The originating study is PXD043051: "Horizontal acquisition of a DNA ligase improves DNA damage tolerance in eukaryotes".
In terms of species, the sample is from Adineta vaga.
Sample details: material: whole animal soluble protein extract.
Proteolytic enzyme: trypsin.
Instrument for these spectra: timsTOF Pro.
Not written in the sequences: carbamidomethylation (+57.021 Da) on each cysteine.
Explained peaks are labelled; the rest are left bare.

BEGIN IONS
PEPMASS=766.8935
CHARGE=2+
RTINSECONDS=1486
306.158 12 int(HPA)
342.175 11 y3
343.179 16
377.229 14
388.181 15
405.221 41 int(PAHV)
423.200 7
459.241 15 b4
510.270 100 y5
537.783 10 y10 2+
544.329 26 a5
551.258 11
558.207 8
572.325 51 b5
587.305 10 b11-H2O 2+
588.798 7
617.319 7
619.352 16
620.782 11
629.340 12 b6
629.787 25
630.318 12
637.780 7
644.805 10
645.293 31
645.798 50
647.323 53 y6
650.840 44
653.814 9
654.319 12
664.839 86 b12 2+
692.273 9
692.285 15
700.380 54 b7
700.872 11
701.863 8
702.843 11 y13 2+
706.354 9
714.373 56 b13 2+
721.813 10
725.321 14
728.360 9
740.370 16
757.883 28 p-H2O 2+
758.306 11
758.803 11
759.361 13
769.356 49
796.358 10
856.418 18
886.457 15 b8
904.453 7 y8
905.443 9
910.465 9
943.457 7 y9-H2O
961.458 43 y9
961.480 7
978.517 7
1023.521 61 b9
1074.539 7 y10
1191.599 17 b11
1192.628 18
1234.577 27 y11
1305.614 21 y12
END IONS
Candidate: KVACIGAWHPAHVS 99%
Elemental formula: C69H105N21O17S | Precursor mass error: +0.4 ppm | Matched intensity: 58% | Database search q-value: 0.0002 | Precursor neutral mass: 1531.772 Da